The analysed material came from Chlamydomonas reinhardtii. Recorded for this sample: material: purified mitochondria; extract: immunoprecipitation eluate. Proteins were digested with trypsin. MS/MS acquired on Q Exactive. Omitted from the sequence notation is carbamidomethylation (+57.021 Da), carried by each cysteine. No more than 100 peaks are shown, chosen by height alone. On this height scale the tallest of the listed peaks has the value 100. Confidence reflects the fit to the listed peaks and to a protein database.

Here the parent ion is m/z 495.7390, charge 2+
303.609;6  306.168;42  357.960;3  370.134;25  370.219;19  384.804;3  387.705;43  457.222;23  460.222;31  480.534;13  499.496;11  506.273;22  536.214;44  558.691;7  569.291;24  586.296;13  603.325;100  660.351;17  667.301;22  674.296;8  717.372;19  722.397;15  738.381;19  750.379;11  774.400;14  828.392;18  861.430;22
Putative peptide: ESGGGPSLMR - 0.99
PTMs: none
Calculated monoisotopic mass: 989.4600 Da
Explained intensity: 50%
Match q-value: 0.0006
Source protein: WW domain-containing protein (CHLRE_09g408700v5, A0A2K3DFH5)
Residues: 180-189
Organism: Chlamydomonas reinhardtii
Precursor neutral mass: 989.463 Da
Matched peaks:
603.325  y5
387.705  y8^2
370.134  b5-H2O
506.273  y4
667.301  b8-H2O
861.430  y9
717.372  y7
660.351  y6
774.400  y8
586.296  y5-NH3